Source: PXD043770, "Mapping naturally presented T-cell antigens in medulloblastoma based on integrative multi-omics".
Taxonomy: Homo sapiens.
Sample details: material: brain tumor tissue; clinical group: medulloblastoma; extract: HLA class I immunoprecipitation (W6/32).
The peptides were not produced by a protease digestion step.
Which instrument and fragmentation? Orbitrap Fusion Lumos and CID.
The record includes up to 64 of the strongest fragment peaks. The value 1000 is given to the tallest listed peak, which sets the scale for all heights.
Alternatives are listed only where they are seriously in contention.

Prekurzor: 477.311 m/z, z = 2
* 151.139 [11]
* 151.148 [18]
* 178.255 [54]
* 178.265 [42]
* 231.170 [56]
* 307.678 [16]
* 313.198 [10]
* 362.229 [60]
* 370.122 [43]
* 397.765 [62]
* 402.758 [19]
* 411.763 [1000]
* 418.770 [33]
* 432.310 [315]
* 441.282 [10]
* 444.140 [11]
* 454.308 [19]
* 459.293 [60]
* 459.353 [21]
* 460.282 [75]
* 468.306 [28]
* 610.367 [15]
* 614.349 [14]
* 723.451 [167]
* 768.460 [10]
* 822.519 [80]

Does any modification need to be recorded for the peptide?
The answer is no.

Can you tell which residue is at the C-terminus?
Leucine or isoleucine, i.e. L/I.

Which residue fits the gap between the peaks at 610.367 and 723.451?
The interval measures 113.084 and matches leucine or isoleucine (L/I), residue mass 113.084.

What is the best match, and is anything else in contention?
GRVPSLLVL, 85% or SVRPGILVL, 15%

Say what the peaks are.
231.170 is y_2, 313.198 is b_3, 362.229 is b_7^2, 402.758 is b_8-H2O^2, 411.763 is b_8^2, 468.306 is p-H2O^2, 610.367 is b_6, 723.451 is b_7, 822.519 is b_8